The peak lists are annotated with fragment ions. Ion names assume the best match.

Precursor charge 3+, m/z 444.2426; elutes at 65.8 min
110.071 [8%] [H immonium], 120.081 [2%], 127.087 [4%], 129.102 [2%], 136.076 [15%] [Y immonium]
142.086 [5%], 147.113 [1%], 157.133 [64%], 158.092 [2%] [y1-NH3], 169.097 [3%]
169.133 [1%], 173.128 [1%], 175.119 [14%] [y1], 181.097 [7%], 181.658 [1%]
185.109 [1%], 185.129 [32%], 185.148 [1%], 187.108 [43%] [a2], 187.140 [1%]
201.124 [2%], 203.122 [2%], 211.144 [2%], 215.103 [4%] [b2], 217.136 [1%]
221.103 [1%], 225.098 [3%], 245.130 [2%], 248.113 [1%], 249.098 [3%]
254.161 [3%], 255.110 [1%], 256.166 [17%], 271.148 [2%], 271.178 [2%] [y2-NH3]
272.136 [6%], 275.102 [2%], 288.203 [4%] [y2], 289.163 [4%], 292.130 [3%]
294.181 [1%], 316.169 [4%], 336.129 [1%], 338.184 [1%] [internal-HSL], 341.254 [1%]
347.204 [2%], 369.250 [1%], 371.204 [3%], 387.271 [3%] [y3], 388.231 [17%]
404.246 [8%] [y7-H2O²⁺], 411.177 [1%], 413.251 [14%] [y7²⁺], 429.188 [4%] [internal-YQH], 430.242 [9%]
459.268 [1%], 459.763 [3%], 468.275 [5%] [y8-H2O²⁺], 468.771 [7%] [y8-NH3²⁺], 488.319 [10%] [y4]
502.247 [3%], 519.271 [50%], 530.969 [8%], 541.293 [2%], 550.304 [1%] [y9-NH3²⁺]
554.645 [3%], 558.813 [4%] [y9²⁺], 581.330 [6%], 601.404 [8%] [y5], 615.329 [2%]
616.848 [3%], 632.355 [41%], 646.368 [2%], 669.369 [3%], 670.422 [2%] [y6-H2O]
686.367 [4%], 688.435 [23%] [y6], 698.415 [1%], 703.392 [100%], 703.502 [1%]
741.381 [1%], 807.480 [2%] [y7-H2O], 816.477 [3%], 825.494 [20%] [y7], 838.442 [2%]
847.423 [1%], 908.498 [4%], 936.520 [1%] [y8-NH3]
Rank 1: DVYQHSLTVLR (0.99)
Modifications: none
Formula: C59H95N17O18
Theoretical neutral mass: 1329.7041 Da
Mass error: +1.4 ppm
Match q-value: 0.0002
From protein: Probable poly(A) polymerase PcnA (Polynucleotide adenylyltransferase) (NTP polymerase) (RNA adenylating enzyme) (Poly(A) polymerase) (pcnA, L7N672)
Position in protein: 267-277
Organism: Mycobacterium tuberculosis

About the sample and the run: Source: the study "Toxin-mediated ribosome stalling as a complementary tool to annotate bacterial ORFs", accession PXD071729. Source species: Mycobacterium tuberculosis H37Rv. The peptides come from proteins digested with trypsin. MS used: Orbitrap Eclipse.